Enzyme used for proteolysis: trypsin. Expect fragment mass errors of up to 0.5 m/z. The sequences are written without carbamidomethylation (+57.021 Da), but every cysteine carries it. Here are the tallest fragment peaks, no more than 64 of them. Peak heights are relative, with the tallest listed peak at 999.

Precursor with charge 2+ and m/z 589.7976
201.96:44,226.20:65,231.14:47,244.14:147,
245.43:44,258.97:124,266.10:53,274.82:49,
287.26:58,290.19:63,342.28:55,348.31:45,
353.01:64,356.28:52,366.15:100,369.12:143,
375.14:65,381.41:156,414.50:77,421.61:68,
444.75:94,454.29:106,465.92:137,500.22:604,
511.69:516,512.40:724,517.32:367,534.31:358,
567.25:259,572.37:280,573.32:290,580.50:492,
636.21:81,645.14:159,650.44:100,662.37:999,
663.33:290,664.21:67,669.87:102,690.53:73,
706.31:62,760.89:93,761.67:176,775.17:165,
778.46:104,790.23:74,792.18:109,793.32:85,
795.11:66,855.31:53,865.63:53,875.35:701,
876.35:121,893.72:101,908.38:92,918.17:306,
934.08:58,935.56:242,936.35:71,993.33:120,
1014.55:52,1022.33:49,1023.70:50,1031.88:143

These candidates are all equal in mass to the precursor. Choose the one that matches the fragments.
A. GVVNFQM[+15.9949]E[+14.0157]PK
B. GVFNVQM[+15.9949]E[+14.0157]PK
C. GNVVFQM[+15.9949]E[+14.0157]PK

B, namely GVFNVQM[+15.9949]E[+14.0157]PK.

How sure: 90%
Fragment matches:
662.37 y5
875.35 y7
500.22 b5-NH3
511.69 y8^2
580.50 p-H2O^2
517.32 b5
534.31 y4
663.33 y5 M+1
935.56 b8
761.67 y6
381.41 y6^2
244.14 y2
876.35 y7 M+1
226.20 y2-H2O
1014.55 b9-H2O